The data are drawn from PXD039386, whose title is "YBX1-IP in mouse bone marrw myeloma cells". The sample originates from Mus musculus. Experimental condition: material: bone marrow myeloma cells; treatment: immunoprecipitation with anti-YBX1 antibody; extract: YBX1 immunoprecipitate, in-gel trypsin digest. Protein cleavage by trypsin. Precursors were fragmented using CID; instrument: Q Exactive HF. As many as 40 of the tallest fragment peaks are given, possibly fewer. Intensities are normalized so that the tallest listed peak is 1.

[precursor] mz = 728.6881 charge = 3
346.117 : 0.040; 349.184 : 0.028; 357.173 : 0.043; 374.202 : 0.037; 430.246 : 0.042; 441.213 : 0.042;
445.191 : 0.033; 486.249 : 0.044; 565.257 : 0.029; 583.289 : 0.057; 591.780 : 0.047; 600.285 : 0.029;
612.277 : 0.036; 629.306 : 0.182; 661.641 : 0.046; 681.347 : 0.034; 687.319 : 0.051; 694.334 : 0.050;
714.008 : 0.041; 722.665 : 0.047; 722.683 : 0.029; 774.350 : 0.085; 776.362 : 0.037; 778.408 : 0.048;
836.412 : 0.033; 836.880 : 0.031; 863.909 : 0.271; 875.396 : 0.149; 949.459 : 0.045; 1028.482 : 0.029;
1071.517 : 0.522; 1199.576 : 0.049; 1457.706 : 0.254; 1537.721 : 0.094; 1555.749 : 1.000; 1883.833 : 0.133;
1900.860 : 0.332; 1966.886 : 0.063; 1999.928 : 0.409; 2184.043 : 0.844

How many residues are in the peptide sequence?
The peptide is 21 residues long.

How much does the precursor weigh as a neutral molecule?
2183.042 Da = 3 × (m/z − 1.00728).

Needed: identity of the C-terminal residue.
The residue is arginine (R).

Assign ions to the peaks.
C(+71.04)GN internal: 346.117
y3: 349.184
y11-NH3^2: 591.780
y5: 600.285
b6-NH3: 612.277
b6: 629.306
y6: 687.319
y13^2: 694.334
precursor-H2O^3: 722.683
y7: 774.350
y17^2: 863.909
y8: 875.396
y10: 1071.517
y11: 1199.576
y15: 1555.749
y18-NH3: 1883.833
y18: 1900.860
y19: 1999.928
precursor: 2184.043

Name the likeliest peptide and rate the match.
1. LAVC(+71.04)GNPATSQPVTSSNHSSR (probable)

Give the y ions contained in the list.
y3, y5, y6, y7, y8, y10, y11, y13, y15, y17, y18 and y19.

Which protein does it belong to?
E3 ubiquitin-protein ligase NEDD4 (Nedd4, P46935), residues 362 to 382.

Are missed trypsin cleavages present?
There are none.